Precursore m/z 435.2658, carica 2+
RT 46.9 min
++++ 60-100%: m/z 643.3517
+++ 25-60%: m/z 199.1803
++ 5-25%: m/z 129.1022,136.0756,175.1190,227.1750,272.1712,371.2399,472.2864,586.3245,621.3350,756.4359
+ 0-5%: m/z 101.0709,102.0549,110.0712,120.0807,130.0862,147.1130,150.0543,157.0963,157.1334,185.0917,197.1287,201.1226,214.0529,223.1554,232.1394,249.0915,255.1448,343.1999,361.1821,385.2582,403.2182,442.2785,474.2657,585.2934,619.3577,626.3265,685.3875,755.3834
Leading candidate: IIGNSLPR (very strong, 99%)
Mods: none | Elemental formula: C38H68N12O11 | Monoisotopic mass: 868.5131 Da | Matched intensity: 67% | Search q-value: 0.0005 | Precursor neutral mass: 868.517 Da | Stretches of unproven order: none
Labelled peaks:
| m/z | ion |
|---|---|
| 643.3517 | y6 |
| 199.1803 | a2 |
| 756.4359 | y7 |
| 227.1750 | b2 |
| 586.3245 | y5 |
| 472.2864 | y4 |
| 175.1190 | y1 |
| 272.1712 | y2 |
| 255.1448 | y2-NH3 |
| 626.3265 | y6-NH3 |
| 201.1226 | internal SL |
| 385.2582 | y3 |

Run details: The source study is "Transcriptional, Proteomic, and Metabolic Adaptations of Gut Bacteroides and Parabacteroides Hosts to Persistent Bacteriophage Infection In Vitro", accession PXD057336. The proteins were cleaved with trypsin. Instrument: Orbitrap Exploris 480; fragmentation: HCD.